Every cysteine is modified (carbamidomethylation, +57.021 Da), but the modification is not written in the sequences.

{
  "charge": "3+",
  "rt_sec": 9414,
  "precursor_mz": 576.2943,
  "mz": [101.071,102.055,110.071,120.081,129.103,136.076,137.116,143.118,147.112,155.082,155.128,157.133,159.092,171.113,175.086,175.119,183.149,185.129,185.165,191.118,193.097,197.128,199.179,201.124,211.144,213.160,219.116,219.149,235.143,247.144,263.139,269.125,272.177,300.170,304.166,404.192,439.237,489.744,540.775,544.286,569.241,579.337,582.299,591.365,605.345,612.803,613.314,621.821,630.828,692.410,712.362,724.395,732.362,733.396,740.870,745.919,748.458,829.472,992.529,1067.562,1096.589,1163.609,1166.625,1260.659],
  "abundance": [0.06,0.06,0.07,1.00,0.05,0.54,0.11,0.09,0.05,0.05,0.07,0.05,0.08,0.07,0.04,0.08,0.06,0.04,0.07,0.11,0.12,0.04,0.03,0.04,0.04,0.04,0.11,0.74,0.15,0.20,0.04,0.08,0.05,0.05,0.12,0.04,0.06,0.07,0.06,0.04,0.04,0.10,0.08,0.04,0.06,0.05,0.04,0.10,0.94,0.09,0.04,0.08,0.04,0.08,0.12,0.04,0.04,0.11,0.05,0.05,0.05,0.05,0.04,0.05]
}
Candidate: FVGYPGNYHTLFGVR
Certainty: 99%
Not ruled out: none
PTMs: none | Chemical formula: C83H115N21O20 | Error: -1.0 ppm | Intensity explained: 63% | Cleavages seen: 9 of 14 | Source protein: Anoctamin-7 (ANO7, Q6IWH7) | Location: 613-627 | Protein's organism: Homo sapiens | Observed mass: 1725.861 Da | Order not fixed by the main ion series: F1-V2, G6-N7, L11-V14
Peak assignments:
mz,ion
120.081,imm(F)
630.828,y11++
219.149,a2+
136.076,imm(Y)
247.144,b2+
740.870,y13++
304.166,b3+
829.472,y7+
621.821,y11-H2O++
692.410,y6+
175.119,y1+
269.125,internal PGN
582.299,y10++
110.071,imm(H)
992.529,y8+
155.082,internal PG
1163.609,y10+
1260.659,y11+
732.362,y13-NH3++
712.362,y12++
591.365,y5+

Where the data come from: This sample is of Homo sapiens origin. The study characterizes the proteome of gland-confined prostate tumors and adjacent non-malignant prostate tissue from formalin-fixed paraffin-embedded radical prostatectomy specimens. Tissue lysates were quantified against a Super-SILAC spike-in standard and fractionated by strong anion exchange; this part holds fractions from four specimens. Conditions of this sample: material: prostate tissue (FFPE); method: Super-SILAC spike-in, Q Exactive; extract: whole cell protein extract, FASP, SAX fractionated. The digestion used trypsin. Spectra were acquired by HCD fragmentation.